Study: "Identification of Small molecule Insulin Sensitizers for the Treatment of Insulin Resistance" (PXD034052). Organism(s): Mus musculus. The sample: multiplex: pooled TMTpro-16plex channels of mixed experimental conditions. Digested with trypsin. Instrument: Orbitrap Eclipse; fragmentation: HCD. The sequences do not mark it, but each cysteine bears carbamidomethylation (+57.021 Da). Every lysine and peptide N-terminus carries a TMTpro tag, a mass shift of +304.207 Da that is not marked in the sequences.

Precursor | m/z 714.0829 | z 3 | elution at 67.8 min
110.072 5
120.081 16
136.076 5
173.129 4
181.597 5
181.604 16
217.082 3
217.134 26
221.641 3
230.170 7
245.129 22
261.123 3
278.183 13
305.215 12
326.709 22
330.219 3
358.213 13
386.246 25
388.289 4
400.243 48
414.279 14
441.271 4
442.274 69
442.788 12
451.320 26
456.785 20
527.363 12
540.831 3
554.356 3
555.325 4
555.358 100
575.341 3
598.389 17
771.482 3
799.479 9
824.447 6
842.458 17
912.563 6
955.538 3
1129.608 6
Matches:
* HIPFLVSSIEDFK [secure, 99%]
Matched intensity: 83%
Backbone bonds with an ion: 10 of 12
Organism: Mus musculus
Neutral mass: 2139.227 Da
Specificity: one end was not made by the enzyme
Residues the ladder does not order: E10-D11
Assignments:
110.072 5 imm H
120.081 16 imm F
136.076 5 unknown
173.129 4 unknown
181.597 5 unknown
181.604 16 unknown
217.082 3 unknown
217.134 26 int(PF-CO)
221.641 3 b1(2+)
230.170 7 unknown
245.129 22 int(PF)
261.123 3 unknown
278.183 13 b2(2+)
305.215 12 cleaved tag
326.709 22 b3(2+)
330.219 3 unknown
358.213 13 int(IPF)
386.246 25 unknown
388.289 4 unknown
400.243 48 b4(2+)
414.279 14 a1
441.271 4 unknown
442.274 69 b1
442.788 12 unknown
451.320 26 y1
456.785 20 b5(2+)
527.363 12 a2
540.831 3 b7-H2O(2+)
554.356 3 unknown
555.325 4 unknown
555.358 100 b2
575.341 3 unknown
598.389 17 y2
771.482 3 a4
799.479 9 b4
824.447 6 y4-H2O
842.458 17 y4
912.563 6 b5
955.538 3 y5
1129.608 6 y7